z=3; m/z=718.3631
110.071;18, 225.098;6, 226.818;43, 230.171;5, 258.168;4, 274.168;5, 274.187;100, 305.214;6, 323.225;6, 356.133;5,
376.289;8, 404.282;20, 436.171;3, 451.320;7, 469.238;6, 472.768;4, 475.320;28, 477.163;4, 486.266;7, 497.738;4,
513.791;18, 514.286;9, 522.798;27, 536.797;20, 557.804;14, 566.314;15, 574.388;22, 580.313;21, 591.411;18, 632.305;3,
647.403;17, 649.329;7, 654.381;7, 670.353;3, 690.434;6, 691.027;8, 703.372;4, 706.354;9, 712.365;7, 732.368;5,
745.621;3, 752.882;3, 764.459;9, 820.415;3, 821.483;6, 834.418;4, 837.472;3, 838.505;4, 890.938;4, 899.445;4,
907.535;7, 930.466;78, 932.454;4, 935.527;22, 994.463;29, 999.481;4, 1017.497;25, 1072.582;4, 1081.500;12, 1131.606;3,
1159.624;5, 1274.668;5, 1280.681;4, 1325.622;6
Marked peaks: imm(H) = 110.071, internal-HS = 225.098, y2 = 274.187, whole tag = 305.214, a1 = 376.289, b1 = 404.282, y4-NH3 = 469.238, b2 = 475.320, y4 = 486.266, y8^2 = 497.738, b7^2 = 536.797, b3 = 574.388, b8^2 = 580.313, y5-NH3 = 632.305, y5 = 649.329, b10-H2O^2 = 670.353, p-H2O^3 = 712.365, y6-CH4SO = 732.368, b11^2 = 752.882, b4 = 764.459, b5 = 821.483, b12^2 = 834.418, a6 = 907.535, y8-CH4SO = 930.466, b6 = 935.527, y8 = 994.463, y9-CH4SO = 1017.497, b7 = 1072.582, y9 = 1081.500, b8 = 1159.624, y12-CH4SO = 1325.622
Best candidate: [TMTpro]-VAVW[Trp->Kynurenin]GNHSPTM[Oxidation]YPDVR
Estimated probability: 85%
Other contenders: nothing close
Modified residues: a TMTpro tag on the N-terminus, oxidation to kynurenine on W4 and oxidation on M11
Matched intensity: 64%
Bond coverage: 11 of 15
Taxon: Bdellovibrio bacteriovorus
Observed mass: 2152.067 Da
Residues the ladder does not order: P9-M11, P13-D14, V15-R16

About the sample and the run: The sample was digested using trypsin. Data were collected on Orbitrap Fusion Lumos.